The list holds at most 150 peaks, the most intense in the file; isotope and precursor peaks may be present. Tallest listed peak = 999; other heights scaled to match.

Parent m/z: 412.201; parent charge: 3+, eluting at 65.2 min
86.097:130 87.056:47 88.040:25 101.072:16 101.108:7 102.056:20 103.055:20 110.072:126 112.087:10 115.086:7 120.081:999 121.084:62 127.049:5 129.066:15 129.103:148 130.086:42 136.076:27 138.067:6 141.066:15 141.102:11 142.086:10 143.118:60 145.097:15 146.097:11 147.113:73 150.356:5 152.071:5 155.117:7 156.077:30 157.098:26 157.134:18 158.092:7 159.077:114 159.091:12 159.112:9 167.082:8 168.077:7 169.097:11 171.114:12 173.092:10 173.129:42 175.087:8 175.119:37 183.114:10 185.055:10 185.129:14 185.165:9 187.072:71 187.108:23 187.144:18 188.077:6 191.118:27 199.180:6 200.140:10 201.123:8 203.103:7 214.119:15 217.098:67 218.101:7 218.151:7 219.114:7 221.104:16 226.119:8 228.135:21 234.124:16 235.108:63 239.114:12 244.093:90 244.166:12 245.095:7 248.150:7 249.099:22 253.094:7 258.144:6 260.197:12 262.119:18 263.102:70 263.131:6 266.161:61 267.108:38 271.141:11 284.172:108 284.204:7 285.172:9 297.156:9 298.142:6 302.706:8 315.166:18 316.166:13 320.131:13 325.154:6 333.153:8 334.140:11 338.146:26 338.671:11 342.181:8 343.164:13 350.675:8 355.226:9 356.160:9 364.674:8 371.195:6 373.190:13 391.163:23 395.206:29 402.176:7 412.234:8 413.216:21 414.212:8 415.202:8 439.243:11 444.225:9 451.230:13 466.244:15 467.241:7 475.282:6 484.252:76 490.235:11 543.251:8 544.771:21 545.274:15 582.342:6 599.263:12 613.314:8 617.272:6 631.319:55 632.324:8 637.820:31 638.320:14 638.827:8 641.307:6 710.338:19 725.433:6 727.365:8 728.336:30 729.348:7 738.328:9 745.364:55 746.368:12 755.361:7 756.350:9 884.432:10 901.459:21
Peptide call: FDAGVNFAEHK, 0.99
Theoretical neutral mass: 1233.5778 Da
Organism: Caenorhabditis elegans
Residues the ladder does not order: F1-D2, A8-E9
Peaks accounted for:
147.113,y1
284.172,y2
484.252,y4
631.319,y5
745.364,y6
373.190,y6 2+
901.459,y8
451.230,y8 2+
263.102,b2
334.140,b3
391.163,b4
490.235,b5
129.103,y1-H2O
130.086,y1-NH3
266.161,y2-H2O
395.206,y3-H2O
466.244,y4-H2O
613.314,y5-H2O
728.336,y6-NH3
364.674,y6-NH3 2+
414.212,y7-NH3 2+
884.432,y8-NH3
235.108,a2
101.072,int(AG-CO)
129.066,int(AG)
157.098,int(GV)
159.077,int(DA-CO)
187.072,int(DA)
191.118,int(FA-CO)
214.119,int(VN)
219.114,int(FA)
228.135,int(AGV)
234.124,int(NF-CO)
239.114,int(EH-CO)
244.093,int(DAG)
249.099,int(EH-H2O)
262.119,int(NF)
267.108,int(EH)
271.141,int(GVN)
338.146,int(AEH)
342.181,int(AGVN)
343.164,int(DAGV)
87.056,imm. N
88.040,imm. D
101.108,imm. K
102.056,imm. E
110.072,imm. H
120.081,imm. F
121.084,imm. F 13C
188.077,int(DA) 13C
245.095,int(DAG) 13C
285.172,y2 13C
632.324,y5 13C
746.368,y6 13C

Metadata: Species in the dataset: Caenorhabditis elegans and Homo sapiens. Protease for the digest: trypsin. Instrument: Q Exactive HF (fragmentation by HCD).